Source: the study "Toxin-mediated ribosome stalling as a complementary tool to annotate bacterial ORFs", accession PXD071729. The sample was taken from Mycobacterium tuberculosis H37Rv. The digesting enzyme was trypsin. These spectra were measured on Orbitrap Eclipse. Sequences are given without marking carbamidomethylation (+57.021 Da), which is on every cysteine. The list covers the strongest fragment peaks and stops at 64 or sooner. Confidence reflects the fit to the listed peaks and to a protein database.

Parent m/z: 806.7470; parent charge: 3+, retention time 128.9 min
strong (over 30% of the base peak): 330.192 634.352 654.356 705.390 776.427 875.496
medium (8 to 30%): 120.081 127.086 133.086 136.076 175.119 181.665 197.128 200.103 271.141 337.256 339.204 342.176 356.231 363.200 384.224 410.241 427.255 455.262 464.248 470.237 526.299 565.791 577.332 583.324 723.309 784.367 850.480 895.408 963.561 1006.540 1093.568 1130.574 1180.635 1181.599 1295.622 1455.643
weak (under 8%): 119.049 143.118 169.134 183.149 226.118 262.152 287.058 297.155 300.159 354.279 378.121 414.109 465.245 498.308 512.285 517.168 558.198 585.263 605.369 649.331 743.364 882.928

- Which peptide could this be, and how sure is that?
  AGAALAAGAPVLCDSSMVAAGITTSR
Probability correct: 90%

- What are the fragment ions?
  y1 175.119
y2 262.152
y3 363.200
y4 464.248
y5 577.332
y6 634.352
y7 705.390
y8 776.427
y9 875.496
y10 1006.540
y11 1093.568
y13 1295.622
y17 2+ 882.928
b3 200.103
b4 271.141
b5 384.224
b6 455.262
b7 526.299
b8 583.324
b9 654.356
b11 850.480
b12 963.561
a5 356.231
int PV-CO 169.134
int PV 197.128
int GAP 226.118
int AGAP 297.155

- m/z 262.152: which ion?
  m/z 262.152: y2, the last 2 residues (SR), charge 1+.

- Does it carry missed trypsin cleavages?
  No.

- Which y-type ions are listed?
  y1, y2, y3, y4, y5, y6, y7, y8, y9, y10, y11, y13 and y17.